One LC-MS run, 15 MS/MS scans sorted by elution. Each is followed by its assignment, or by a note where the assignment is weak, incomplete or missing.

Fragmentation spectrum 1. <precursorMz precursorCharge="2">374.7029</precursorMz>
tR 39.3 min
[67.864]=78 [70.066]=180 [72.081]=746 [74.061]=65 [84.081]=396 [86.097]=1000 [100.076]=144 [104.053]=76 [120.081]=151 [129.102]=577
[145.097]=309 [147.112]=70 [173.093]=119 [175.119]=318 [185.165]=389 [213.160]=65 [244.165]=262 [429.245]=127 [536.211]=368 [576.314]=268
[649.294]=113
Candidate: ATFANPK, high
Fragment annotation:
mz,ion
70.066,immonium P
74.061,immonium T
84.081,immonium K-NH3
120.081,immonium F
129.102,y1-H2O
145.097,a2
147.112,y1
173.093,b2
244.165,y2
429.245,y4
576.314,y5

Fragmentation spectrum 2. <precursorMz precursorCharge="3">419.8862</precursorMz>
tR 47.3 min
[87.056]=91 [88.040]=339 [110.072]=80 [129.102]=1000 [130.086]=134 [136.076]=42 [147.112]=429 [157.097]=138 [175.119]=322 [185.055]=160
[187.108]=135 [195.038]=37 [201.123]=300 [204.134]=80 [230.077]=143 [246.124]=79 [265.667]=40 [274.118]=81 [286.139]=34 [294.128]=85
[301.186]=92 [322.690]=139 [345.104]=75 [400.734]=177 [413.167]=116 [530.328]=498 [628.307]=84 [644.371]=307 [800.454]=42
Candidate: DNDLGVNPTKGK, high
Fragment annotation:
mz,ion
87.056,immonium N
88.040,a1
129.102,y1-H2O
130.086,y1-NH3
147.112,y1
157.097,int(GV)
187.108,y2-NH3
204.134,y2
230.077,b2
265.667,y5 2+
286.139,int(DLG)
322.690,y6 2+
345.104,b3
400.734,y8 2+
530.328,y5
644.371,y6
800.454,y8

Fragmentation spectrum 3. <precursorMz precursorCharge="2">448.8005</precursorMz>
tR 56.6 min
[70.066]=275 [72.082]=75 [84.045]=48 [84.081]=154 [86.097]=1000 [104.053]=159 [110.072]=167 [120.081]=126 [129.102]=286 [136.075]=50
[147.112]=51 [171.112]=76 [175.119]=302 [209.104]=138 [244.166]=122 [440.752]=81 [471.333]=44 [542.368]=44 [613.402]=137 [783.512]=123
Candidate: LGLAAPVKK, high
Fragment annotation:
mz,ion
70.066,immonium P
72.082,immonium V
84.081,immonium K-NH3
86.097,immonium L/I
129.102,y1-H2O
147.112,y1
171.112,b2
471.333,y4
542.368,y5
613.402,y6
783.512,y8

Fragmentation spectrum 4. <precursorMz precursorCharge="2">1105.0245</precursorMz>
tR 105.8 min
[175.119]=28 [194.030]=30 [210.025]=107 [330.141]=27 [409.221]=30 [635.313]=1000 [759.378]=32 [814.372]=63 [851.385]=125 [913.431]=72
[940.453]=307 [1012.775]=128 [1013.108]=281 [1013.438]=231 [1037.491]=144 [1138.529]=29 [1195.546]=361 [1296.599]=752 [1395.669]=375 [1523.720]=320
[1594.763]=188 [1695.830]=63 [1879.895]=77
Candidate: SAGNPSTAQVTGTSVTDPEAYR, high
Fragment annotation:
mz,ion
175.119,y1
330.141,b4
409.221,y3
635.313,y5
814.372,b9
851.385,y7
913.431,b10
940.453,y18 2+
1037.491,y9
1138.529,y10
1195.546,y11
1296.599,y12
1395.669,y13
1523.720,y14
1594.763,y15
1695.830,y16
1879.895,y18

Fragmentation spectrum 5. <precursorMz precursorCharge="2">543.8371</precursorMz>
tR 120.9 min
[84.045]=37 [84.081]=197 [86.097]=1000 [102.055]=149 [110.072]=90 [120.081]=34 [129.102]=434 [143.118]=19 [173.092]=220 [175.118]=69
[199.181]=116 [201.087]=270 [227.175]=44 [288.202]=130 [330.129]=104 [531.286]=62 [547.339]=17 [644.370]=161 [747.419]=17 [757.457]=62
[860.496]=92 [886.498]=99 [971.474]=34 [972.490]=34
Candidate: LILAEPFKR, fairly high
Fragment annotation:
mz,ion
84.045,immonium E-H2O
84.081,immonium K-NH3
86.097,immonium L/I
102.055,immonium E
120.081,immonium F
175.118,y1
199.181,a2
227.175,b2
547.339,y4
747.419,y6
860.496,y7

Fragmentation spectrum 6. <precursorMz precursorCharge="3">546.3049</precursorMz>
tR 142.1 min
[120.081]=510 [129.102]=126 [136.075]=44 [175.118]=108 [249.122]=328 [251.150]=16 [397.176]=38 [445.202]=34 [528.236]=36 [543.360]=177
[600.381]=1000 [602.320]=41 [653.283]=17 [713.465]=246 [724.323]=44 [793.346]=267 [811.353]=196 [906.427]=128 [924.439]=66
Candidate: LHASEDASLIGGVVIR, high
Fragment annotation:
mz,ion
175.118,y1
251.150,b2
397.176,b8-H2O 2+
543.360,y5
600.381,y6
653.283,b6
713.465,y7
724.323,b7
793.346,b8-H2O
811.353,b8
906.427,b9-H2O
924.439,b9

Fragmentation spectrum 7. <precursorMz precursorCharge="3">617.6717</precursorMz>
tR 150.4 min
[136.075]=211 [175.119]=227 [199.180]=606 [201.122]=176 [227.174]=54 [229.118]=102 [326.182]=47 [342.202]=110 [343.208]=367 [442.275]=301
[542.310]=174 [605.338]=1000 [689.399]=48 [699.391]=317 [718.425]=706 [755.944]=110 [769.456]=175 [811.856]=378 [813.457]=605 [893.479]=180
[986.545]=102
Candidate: VEGKLEYNSLLYVPAR, fairly high
Fragment annotation:
mz,ion
136.075,immonium Y
175.119,y1
199.180,int(LL-CO)
201.122,a2
227.174,int(LL)
229.118,b2
326.182,y3-NH3
343.208,y3
442.275,y4
605.338,y5
718.425,y6

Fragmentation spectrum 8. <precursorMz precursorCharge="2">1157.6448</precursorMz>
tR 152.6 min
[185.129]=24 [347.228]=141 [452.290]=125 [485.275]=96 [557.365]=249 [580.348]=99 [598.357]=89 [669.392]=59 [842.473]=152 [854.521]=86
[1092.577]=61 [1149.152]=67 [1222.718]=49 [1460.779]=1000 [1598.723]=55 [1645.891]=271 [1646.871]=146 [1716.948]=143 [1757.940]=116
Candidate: ALAQTLAGKPTAVSYGPMPITVK, fairly high
Fragment annotation:
mz,ion
185.129,b2
347.228,y3
485.275,b5
557.365,y5
580.348,b6-H2O
598.357,b6
669.392,b7
842.473,y8
854.521,b9
1092.577,y10
1149.152,precursor-NH3 2+
1222.718,b13
1460.779,y14
1645.891,y16
1716.948,y17
1757.940,b18

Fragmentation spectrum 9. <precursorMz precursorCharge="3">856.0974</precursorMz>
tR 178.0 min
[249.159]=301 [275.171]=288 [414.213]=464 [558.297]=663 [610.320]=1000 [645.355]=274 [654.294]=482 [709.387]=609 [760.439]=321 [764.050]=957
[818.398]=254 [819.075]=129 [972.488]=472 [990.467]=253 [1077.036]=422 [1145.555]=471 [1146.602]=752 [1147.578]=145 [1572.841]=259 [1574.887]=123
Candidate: IYHIDRGYEC(cam)IEEKLQMLGAK, fairly high
Fragment annotation:
mz,ion
249.159,a2
275.171,y3
414.213,b3
654.294,b10 2+
760.439,y7
764.050,y19 3+
818.398,y20 3+
1077.036,y18 2+
1145.555,y19 2+
1146.602,y10

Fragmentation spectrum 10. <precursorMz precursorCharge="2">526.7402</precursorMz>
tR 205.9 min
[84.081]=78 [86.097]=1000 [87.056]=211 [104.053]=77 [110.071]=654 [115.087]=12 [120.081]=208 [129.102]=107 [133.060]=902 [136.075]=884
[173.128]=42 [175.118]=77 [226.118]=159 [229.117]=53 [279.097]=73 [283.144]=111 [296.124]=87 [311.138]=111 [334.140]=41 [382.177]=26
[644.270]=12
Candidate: YFAFDIYN, high
Fragment annotation:
mz,ion
86.097,immonium L/I
87.056,immonium N
120.081,immonium F
133.060,y1
136.075,immonium Y
229.117,int(DI)
279.097,y2-NH3
283.144,a2
296.124,y2
311.138,b2
334.140,int(AFD)
382.177,b3
644.270,b5

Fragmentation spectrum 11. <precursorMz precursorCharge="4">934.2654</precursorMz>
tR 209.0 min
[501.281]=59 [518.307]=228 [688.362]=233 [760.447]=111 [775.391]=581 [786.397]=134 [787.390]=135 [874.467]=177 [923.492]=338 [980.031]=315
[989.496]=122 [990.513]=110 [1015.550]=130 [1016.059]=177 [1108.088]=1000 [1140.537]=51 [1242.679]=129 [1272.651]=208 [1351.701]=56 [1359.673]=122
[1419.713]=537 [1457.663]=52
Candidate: LGKPIILAGGLSADNVGQAIAQVKPYAVDVSGGVEQAK, low
Fragment annotation:
mz,ion
688.362,y7
760.447,b16 2+
775.391,y8
874.467,y9
923.492,y18 2+
980.031,y19 2+
989.496,y10
1015.550,y20 2+
1016.059,y20 2+ 13C
1108.088,y22 2+
1419.713,y14

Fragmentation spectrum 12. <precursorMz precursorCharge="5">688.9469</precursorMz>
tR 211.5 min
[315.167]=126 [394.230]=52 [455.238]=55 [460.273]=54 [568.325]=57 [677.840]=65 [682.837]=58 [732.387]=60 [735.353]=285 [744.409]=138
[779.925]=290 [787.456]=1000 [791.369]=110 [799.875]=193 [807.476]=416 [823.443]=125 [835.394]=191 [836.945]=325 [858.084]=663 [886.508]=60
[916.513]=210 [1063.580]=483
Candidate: GFHLLTSKPVMYIANVAEDGFDNNPHLDVVK, fairly high
Fragment annotation:
mz,ion
455.238,b4
460.273,y4
568.325,b5
677.840,y12 2+
735.353,y13 2+
744.409,b13 2+
779.925,b14 2+
791.369,y14-NH3 2+
799.875,y14 2+
807.476,y7
835.394,y15 2+
836.945,b15 2+
1063.580,b10-NH3

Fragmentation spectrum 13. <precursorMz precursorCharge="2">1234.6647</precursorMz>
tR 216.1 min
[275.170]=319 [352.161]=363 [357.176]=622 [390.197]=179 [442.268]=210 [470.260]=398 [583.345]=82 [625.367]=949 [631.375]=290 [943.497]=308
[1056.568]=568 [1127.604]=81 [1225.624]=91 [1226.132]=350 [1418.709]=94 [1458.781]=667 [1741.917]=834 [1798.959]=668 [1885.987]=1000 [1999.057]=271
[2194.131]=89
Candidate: GLDALLSGPSVSALEEQAVKIDQK, fairly high
Fragment annotation:
mz,ion
275.170,y2
357.176,b4
390.197,y3
442.268,a5
470.260,b5
583.345,b6
631.375,y5
943.497,y18 2+
1056.568,y20 2+
1226.132,precursor-NH3 2+
1458.781,y13
1741.917,y16
1798.959,y17
1885.987,y18
1999.057,y19
2194.131,b22

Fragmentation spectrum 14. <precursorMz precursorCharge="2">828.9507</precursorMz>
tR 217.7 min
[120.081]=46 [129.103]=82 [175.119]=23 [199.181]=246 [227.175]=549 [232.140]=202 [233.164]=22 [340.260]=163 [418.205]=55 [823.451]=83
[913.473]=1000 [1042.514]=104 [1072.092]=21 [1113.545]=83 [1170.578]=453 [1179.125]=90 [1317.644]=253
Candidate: LLLFGAEPGLLDADGR, high
Fragment annotation:
mz,ion
120.081,immonium F
175.119,y1
199.181,a2
227.175,b2
232.140,y2
340.260,b3
418.205,y4
913.473,y9
1042.514,y10
1113.545,y11
1170.578,y12
1317.644,y13

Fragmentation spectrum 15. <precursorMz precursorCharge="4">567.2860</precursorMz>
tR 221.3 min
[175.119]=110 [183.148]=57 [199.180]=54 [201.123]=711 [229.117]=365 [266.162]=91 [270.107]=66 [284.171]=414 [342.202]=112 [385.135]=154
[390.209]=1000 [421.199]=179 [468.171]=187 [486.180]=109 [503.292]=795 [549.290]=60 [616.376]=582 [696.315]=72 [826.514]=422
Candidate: DLLSTYDFPGDDTPIIIGSAR, fairly high
Fragment annotation:
mz,ion
175.119,y1
201.123,a2
229.117,b2
270.107,int(PGD)
342.202,b3
385.135,int(PGDD)
390.209,y4
486.180,int(PGDDT)
503.292,y5
616.376,y6
826.514,y8

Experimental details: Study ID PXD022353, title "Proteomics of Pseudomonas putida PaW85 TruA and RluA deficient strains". The sample under study is from Pseudomonas putida KT2440. Recorded for this sample: strain: PaW85 (KT2440 isogenic); material: whole cells; genotype: rluA deletion; medium: M9 glucose + casamino acids; time: mid-log phase. Protease for the digest: trypsin. Recorded on LTQ Orbitrap XL.